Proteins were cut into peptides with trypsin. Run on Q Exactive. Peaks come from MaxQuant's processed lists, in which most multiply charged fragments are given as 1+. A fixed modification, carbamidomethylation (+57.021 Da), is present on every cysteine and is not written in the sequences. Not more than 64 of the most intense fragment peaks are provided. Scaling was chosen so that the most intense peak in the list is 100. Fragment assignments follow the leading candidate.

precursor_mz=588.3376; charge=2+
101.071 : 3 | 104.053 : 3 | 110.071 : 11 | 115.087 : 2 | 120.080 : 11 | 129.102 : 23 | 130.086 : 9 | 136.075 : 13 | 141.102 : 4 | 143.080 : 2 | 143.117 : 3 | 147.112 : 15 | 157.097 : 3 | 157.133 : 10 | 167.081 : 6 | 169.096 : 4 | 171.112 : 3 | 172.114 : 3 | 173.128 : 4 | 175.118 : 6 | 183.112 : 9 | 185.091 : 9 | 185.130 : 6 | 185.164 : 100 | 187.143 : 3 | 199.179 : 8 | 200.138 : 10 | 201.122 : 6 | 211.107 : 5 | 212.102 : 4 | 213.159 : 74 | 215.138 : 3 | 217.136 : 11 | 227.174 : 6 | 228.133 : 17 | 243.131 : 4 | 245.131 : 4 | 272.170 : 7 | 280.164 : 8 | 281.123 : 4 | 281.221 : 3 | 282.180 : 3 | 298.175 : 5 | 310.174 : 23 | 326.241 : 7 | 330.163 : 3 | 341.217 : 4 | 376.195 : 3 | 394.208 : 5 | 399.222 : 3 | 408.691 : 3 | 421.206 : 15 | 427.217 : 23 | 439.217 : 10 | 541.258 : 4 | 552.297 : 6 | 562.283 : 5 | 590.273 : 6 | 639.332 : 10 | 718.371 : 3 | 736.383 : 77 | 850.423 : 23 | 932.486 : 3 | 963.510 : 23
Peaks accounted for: 147.112 y1 +K | 310.174 y2 +Y | 439.217 y3 +E | 552.297 y4 +I | 639.332 y5 +S | 736.383 y6 +P | 850.423 y7 +N | 963.510 y8 +L | 213.159 b2 +VL | 326.241 b3 +L | 129.102 y1-18 | 130.086 y1-17 | 421.206 y3-18 | 718.371 y6-18 | 185.164 a2 | 157.097 internal-PS-28 | 167.081 internal-PS-18 | 173.128 internal-SI-28 | 183.112 internal-SI-18 | 185.091 internal-PS | 199.179 internal-LL-28 | 200.138 internal-LN-28 | 201.122 internal-SI | 212.102 internal-NP | 215.138 internal-IE-28 | 227.174 internal-LL | 228.133 internal-LN | 243.131 internal-IE | 280.164 internal-PSI-18 | 298.175 internal-PSI | 330.163 internal-SIE | 341.217 internal-LLN | 427.217 internal-PSIE | 136.075 immonium Y
ID: VLLNPSIEYK (confidence 99%)
Molecular formula: C55H90N12O16; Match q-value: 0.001; Observed mass: 1174.661 Da